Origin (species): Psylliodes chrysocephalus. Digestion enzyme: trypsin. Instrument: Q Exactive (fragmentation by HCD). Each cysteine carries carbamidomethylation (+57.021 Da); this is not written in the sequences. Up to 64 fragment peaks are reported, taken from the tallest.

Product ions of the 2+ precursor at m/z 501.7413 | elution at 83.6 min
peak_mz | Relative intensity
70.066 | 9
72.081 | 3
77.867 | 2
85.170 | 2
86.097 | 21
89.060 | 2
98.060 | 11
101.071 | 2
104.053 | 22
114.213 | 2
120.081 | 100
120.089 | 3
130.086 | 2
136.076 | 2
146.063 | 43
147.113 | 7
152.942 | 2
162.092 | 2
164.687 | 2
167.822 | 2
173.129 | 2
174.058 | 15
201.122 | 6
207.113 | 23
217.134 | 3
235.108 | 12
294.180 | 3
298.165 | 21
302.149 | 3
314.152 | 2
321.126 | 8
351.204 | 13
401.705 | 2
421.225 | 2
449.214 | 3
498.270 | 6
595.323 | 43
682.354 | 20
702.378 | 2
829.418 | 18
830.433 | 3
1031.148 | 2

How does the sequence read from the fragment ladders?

Precursor at m/z 501.7413 and 2+, hence neutral mass 1001.468 Da.

We read the y series from the C-terminus, starting from water plus a proton (19.018):
y1 147.113: +128.095 = K
y2 294.180: +147.067 = F
y3 351.204: +57.024 = G
y4 498.270: +147.066 = F
y5 595.323: +97.053 = P
y6 682.354: +87.031 = S
y7 829.418: +147.064 = F
From the final y ion to the full peptide (MH+): 173.06 = M with the terminal +42.01

The b series goes from the N-terminus, and its starting value is a proton (1.007):
b1 174.058: +173.051 = M with the terminal +42.01
b2 321.126: +147.068 = F

It matches [Acetyl]-MFSPFGFK, which is 1001.468 Da by calculation.

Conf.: near certain
Assigned peaks: 70.066 imm. P | 104.053 imm. M | 120.081 imm. F | 130.086 y1-NH3 | 146.063 a1 | 147.113 y1 | 174.058 b1 | 207.113 internal-FS-CO | 235.108 internal-FS | 294.180 y2 | 298.165 y5^2 | 302.149 internal-PFG | 321.126 b2 | 351.204 y3 | 449.214 internal-PFGF | 498.270 y4 | 595.323 y5 | 682.354 y6 | 829.418 y7